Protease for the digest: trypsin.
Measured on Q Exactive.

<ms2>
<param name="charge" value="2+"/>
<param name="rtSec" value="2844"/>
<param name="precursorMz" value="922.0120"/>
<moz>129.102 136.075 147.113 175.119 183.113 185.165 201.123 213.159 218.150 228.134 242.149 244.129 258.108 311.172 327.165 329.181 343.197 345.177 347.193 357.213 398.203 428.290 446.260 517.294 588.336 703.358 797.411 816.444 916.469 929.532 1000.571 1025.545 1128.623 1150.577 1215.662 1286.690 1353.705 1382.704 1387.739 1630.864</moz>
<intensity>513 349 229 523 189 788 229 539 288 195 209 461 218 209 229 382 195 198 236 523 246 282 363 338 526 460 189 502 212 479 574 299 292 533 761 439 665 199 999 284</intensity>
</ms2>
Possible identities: {"IVSGVTASQALLDAAVEAK": "very high, 99%"}
Mods: none
Calculated mass: 1842.0098 Da
Precursor mass error: -0.2 ppm
Bonds covered: 16 of 18
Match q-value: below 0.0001
Annotation:
y(1): 147.11
y(2): 218.15
y(3): 347.19
y(4): 446.26
y(5): 517.29
y(6): 588.34
y(7): 703.36
y(8): 816.44
y(9): 929.53
y(10): 1000.57
y(11): 1128.62
y(12): 1215.66
y(13): 1286.69
y(14): 1387.74
y(17): 1630.86
b(2): 213.16
b(4): 357.21
y(1)-18: 129.10
y(2)-17: 201.12
y(3)-18: 329.18
a(2): 185.17
int. AAV: 242.15
int. VSG: 244.13
int. DAA: 258.11
int. VSGV: 343.20
int. SGVT: 345.18